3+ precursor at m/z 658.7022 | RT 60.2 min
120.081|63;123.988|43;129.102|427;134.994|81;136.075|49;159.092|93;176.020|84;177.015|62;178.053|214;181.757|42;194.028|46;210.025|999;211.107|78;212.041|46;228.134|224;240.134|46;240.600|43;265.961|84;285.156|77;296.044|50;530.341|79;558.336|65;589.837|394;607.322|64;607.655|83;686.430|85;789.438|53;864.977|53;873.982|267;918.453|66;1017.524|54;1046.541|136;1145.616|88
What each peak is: 530.34 is y5, 686.43 is y7 +GV, 1046.54 is y10 +NMD, 1145.62 is y11 +V, 873.98 is y17^2, 228.13 is b2 +VQ, 285.16 is b3 +G, 129.10 is y1-H2O, 864.98 is y17-H2O^2, 211.11 is b2-NH3, 120.08 is Imm-F
ID: VQGLGFVKVNMDGVGIGRK (0.90)
Formula: C87H148N26O24S; Theoretical neutral mass: 1973.0881 Da; Precursor mass error: -1.7 ppm; Matched intensity: 36%; Cleavages seen: 6 of 18; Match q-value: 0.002; Neutral mass: 1973.085 Da; Order not fixed by the main ion series: V1-Q2, L4-K8, N10-D12, G13-V14, G15-K19

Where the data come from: The sample under study is from Arabidopsis thaliana. The peptides result from digestion with trypsin. Acquisition was done on Q Exactive Plus.